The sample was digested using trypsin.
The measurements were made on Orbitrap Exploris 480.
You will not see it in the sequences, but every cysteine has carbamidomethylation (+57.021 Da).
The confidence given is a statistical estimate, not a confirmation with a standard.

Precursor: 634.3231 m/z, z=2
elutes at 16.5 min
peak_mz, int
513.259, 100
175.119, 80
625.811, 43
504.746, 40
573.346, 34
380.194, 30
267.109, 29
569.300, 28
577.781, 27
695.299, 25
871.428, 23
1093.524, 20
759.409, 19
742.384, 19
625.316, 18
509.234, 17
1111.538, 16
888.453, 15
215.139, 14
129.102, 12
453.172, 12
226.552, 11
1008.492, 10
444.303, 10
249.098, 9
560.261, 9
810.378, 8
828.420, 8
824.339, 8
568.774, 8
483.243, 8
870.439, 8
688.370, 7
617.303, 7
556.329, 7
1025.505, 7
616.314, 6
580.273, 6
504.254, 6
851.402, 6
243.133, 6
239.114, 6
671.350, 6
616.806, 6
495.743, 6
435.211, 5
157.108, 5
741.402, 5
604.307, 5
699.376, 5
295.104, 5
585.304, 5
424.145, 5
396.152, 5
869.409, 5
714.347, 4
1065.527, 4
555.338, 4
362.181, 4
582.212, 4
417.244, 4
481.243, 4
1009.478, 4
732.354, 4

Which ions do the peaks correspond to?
{"157.108": "y1-18", "175.119": "y1", "215.139": "a2", "239.114": "int(EH-28)", "243.133": "b2", "249.098": "int(EH-18)", "267.109": "int(EH)", "362.181": "b3-18", "380.194": "b3", "396.152": "int(EHE)", "444.303": "y3", "453.172": "int(HEAD)", "481.243": "a4", "504.254": "y8-18^2+", "504.746": "y8-17^2+", "509.234": "b4", "513.259": "y8^2+", "555.338": "y4-18", "568.774": "y9-18^2+", "573.346": "y4", "577.781": "y9^2+", "580.273": "b5", "625.316": "prec-18^2+", "625.811": "prec-17^2+", "671.350": "y5-17", "688.370": "y5", "695.299": "b6", "741.402": "y6-18", "742.384": "y6-17", "759.409": "y6", "824.339": "b7", "870.439": "y7-18", "871.428": "y7-17", "888.453": "y7", "1008.492": "y8-17", "1025.505": "y8", "1065.527": "a9", "1093.524": "b9"}

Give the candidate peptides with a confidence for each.
IEHEADELRR
Est. probability: 0.99
Competing matches: none in contention

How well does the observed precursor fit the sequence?
The error is 0.0 ppm relative to the theoretical m/z of 634.3231.

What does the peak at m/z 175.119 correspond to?
m/z 175.119 is identified as y1, representing the last residue (R), charge 1+.

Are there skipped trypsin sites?
No cut occurred after R9, so the count is 1.